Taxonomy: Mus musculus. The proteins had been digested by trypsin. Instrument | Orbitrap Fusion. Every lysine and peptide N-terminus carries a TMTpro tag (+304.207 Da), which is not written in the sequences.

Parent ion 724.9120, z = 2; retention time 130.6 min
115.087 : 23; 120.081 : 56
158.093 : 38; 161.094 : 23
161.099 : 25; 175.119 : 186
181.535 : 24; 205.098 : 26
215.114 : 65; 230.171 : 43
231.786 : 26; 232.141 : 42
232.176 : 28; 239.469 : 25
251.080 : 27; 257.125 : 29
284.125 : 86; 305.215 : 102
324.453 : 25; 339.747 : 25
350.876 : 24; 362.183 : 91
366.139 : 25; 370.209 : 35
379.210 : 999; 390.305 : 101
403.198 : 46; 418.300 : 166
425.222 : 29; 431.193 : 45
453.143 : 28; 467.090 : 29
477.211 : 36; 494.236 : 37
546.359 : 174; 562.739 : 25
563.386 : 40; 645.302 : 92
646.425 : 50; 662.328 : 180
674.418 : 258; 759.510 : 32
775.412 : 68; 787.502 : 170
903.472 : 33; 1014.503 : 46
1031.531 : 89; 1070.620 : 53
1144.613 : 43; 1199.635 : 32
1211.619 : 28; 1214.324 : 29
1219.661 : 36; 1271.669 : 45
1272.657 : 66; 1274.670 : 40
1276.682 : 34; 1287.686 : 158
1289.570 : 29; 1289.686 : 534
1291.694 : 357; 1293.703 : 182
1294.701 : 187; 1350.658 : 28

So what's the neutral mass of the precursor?
1447.809 Da, found by subtracting 1.00728 from the m/z and multiplying the difference by 2.

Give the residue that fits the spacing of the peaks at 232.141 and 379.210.
The gap amounts to 147.069; the matching residue is phenylalanine (F) at residue mass 147.068.

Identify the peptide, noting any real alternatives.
{"LQQLPADFGR": 0.99}

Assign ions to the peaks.
imm(F)	120.081
y1-NH3	158.093
y1	175.119
internal FG	205.098
y2-NH3	215.114
y2	232.141
internal QQ	257.125
internal PAD	284.125
tag ion	305.215
y3-NH3	362.183
internal QQL	370.209
y3	379.210
a1	390.305
b1	418.300
internal PADF	431.193
y4-NH3	477.211
y4	494.236
b2	546.359
y6-NH3	645.302
a3	646.425
y6	662.328
b3	674.418
a4	759.510
y7	775.412
b4	787.502
y8	903.472
y9-NH3	1014.503
y9	1031.531
b7	1070.620

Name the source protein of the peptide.
Leucine-rich repeat-containing protein 59 (Lrrc59, Q922Q8), residues 74 to 83.

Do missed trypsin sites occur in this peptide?
It has none.

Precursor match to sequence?
The calculated m/z comes out at 724.9127, for an error of -0.9 ppm.

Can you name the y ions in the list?
y1, y2, y3, y4, y6, y7, y8 and y9.